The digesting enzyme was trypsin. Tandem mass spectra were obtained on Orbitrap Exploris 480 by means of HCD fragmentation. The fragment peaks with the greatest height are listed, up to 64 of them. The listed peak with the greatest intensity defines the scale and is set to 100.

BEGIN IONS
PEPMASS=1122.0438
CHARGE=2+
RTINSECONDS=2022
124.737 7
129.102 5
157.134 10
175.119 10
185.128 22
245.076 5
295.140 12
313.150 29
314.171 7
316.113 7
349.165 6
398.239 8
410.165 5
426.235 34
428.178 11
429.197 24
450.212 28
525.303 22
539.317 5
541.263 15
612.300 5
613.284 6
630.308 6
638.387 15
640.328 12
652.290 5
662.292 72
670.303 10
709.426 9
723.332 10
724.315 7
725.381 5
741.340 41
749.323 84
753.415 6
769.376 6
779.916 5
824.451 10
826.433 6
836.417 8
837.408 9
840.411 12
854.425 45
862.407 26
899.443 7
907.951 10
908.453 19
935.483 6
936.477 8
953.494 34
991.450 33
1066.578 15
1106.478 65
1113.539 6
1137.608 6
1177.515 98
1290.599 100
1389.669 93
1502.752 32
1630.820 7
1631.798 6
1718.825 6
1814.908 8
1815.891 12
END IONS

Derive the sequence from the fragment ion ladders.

A neutral mass of 2242.073 Da follows from the precursor at m/z 1122.0438 with charge 2+.

y fragments, read from the C-terminus, starting with one water and one proton (19.018):
y1 175.119: +156.101 = R
y 349.165: +174.046 = a gap (could be A + C, or S + S, in either order)
y 450.212: +101.047 = T
y 662.292: +212.080 = a gap (could be D + P, in either order)
y 749.323: +87.031 = S
y 862.407: +113.084 = L/I
y 991.450: +129.043 = E
y 1106.478: +115.028 = D
y 1177.515: +71.037 = A
y 1290.599: +113.084 = L/I
y 1389.669: +99.070 = V
y 1502.752: +113.083 = L/I
y 1630.820: +128.068 = Q
y 1814.908: +184.088 = a gap (could be P + S, in either order)
Step from the final y ion to the whole peptide (MH+): 428.17 = a stretch of undetermined residues

b-ion series, N-terminus onward, starting at 1.007 (a proton):
b2 185.128: +184.121 = a gap (could be A + L/I, in either order)
b3 314.171: +129.043 = E
b4 429.197: +115.026 = D
b6 613.284: +184.087 = a gap (could be P + S, in either order)
b7 741.340: +128.056 = Q
b8 854.425: +113.085 = L/I
b9 953.494: +99.069 = V
b10 1066.578: +113.084 = L/I
b11 1137.608: +71.030 = A

From these steps alone: (184.121 Da)ED(184.087 Da)QLVLADELS(212.080 Da)T(174.046 Da)R. L stands for leucine or isoleucine, which have the same mass.

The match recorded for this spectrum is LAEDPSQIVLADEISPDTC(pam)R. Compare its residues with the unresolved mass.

184.121 Da is LA, whose residues add up to 184.121.
184.087 Da is PS, whose residues add up to 184.085.
212.080 Da is PD, whose residues add up to 212.080.
174.046 Da is C(pam), whose residues add up to 174.046.
Whole peptide: calculated 2242.079 Da, measured 2242.073.

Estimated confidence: good
Peak assignments:
ion	m/z
a2	157.134
y1	175.119
b2	185.128
internal-ED	245.076
internal-PSQ-H2O	295.140
internal-PSQ	313.150
b3	314.171
internal-AED	316.113
y2	349.165
internal-PSQI	426.235
internal-DPSQ	428.178
b4	429.197
y3	450.212
internal-PSQIV	525.303
b6	613.284
internal-PSQIVL	638.387
y5	662.292
b7-H2O	723.332
b7-NH3	724.315
b7	741.340
y6	749.323
a8	826.433
b8-H2O	836.417
b8	854.425
y7	862.407
y16-NH3++	899.443
y16++	907.951
y16++ isotope	908.453
b9-H2O	935.483
b9	953.494
y8	991.450
b10	1066.578
y9	1106.478
precursor-NH3++	1113.539
b11	1137.608
y10	1177.515
y11	1290.599
y12	1389.669
y13	1502.752
y14	1630.820
y16	1814.908